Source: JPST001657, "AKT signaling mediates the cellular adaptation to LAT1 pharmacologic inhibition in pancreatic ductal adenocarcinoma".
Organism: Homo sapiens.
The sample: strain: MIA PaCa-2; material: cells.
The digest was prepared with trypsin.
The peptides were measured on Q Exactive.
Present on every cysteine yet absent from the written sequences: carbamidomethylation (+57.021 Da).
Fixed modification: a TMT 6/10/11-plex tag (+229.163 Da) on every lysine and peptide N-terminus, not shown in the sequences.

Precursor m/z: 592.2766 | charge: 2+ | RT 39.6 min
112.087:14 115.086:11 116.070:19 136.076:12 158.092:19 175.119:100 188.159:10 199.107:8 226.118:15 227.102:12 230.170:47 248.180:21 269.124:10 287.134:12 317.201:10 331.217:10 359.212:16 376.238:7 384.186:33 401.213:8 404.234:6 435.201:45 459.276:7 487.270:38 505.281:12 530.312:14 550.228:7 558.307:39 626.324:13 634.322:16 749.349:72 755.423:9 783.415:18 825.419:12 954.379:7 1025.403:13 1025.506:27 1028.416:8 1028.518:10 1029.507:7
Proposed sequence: SSTEDMER 99%
Molecular formula: C43[13C]4H79N12[15N]O20S
Mass error: -0.3 ppm
Matched intensity: 52%
Bond coverage: 6 of 7
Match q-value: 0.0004
Protein match: Endoplasmic reticulum protein SC65 (P3H4, Q92791)
Location: 222-229
Organism: Homo sapiens
Stretches of unproven order: M6-E7
Fragment annotation: imm(R-17) 112.087; y1-17 158.092; y1 175.119; whole tag 230.170; y2-17 287.134; b1 317.201; a2 376.238; b2 404.234; y3 435.201; b3-18 487.270; b3 505.281; y4 550.228; b4 634.322; b5 749.349
Looks chimeric with: EQAPQPER, 2+, precursor 592.32. Ions: y3 401.213; b3 558.307; y5 626.324; b5 783.415; y7 825.419